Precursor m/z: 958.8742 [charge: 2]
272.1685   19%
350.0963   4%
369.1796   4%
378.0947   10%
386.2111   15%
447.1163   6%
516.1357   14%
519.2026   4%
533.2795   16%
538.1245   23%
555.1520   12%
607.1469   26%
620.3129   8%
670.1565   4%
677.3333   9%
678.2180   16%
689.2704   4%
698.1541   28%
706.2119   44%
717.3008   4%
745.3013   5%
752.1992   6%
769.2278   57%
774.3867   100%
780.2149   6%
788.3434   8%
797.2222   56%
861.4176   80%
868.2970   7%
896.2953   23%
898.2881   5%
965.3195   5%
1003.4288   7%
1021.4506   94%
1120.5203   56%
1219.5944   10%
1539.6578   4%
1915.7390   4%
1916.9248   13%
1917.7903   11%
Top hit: C[+47.9847]PEC[+57.0215]C[+57.0215]VVC[+57.0215]SPGSFNPR (85%)
Molecular formula: C75H117N23O28S4
Theoretical neutral mass: 1915.7321 Da
Precursor mass error: +0.9 ppm
Backbone bonds with an ion: 12 of 15
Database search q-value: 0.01
Protein match: Zona pellucida-binding protein 1 (Zpbp, Q62522)
Precursor neutral mass: 1915.734 Da
Peak assignments: 272.1685 y2; 350.0963 a3; 378.0947 b3; 386.2111 y3; 519.2026 internal C[+57.0215]C[+57.0215]VV; 533.2795 y4; 538.1245 b4; 620.3129 y5; 670.1565 a5; 677.3333 y6; 698.1541 b5; 745.3013 internal PEC[+57.0215]C[+57.0215]VV; 769.2278 a6; 774.3867 y7; 797.2222 b6; 861.4176 y8; 868.2970 a7; 896.2953 b7; 1003.4288 y9-H2O; 1021.4506 y9; 1120.5203 y10; 1219.5944 y11; 1539.6578 y13

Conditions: Taxonomy: Mus musculus. Conditions of this sample: material: sperm from caudal epididymis; time: 8 weeks old; multiplexed genotypes: Tmem232 knockout and wild type. Proteins were subjected to digestion with trypsin. Analysis was carried out on timsTOF Pro. Fragments with a clear isotope pattern were recalculated as singly charged ions.